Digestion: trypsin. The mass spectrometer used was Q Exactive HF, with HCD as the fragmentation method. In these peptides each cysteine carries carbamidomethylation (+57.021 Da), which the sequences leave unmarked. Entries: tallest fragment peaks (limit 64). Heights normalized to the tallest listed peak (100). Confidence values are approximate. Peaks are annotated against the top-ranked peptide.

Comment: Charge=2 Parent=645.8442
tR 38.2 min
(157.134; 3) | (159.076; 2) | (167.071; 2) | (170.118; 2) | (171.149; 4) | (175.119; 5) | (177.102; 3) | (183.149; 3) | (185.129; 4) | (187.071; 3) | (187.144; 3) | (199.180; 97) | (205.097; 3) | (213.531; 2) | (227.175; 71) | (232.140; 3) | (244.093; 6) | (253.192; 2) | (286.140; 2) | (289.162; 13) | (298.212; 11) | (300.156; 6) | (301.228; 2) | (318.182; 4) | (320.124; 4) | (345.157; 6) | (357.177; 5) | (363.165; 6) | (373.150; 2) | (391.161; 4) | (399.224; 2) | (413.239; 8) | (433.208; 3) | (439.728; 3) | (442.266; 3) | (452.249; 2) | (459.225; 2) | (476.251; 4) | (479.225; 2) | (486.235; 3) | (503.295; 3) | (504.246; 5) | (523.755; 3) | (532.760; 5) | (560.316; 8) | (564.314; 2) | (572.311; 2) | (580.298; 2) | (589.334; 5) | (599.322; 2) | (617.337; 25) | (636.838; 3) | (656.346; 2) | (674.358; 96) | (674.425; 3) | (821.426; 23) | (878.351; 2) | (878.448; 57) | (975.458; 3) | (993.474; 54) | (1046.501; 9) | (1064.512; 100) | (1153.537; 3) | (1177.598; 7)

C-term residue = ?
Arginine (R)

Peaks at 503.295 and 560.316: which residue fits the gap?
The residue mass of glycine (G) is 57.021, which matches the gap of 57.021.

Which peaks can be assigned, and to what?
1064.512	y11+
199.180	a2+
227.175	b2+
878.448	y9+
993.474	y10+
821.426	y8+
289.162	y3+
298.212	b3+
1046.501	y11-H2O+
560.316	y5+
413.239	b4+
1177.598	y12+
300.156	int(LAD)
244.093	int(ADG)
175.119	y1+
532.760	y11++
357.177	int(LADG)
320.124	int(DGF)
185.129	int(LA)
391.161	int(ADGF)
205.097	int(GF)
503.295	y4+
232.140	y2+
157.134	int(LA-CO)
523.755	y11-H2O++
636.838	p-H2O++
187.071	int(AD)
177.102	int(GF-CO)
439.728	y9++
975.458	y10-H2O+
599.322	b6-H2O+
580.298	y12-H2O++
159.076	int(AD-CO)
656.346	b7-H2O+
452.249	b5-H2O+

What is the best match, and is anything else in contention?
LLADGFGGGK[+86.0368]GGR
Certainty: 90%

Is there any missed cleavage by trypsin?
None present.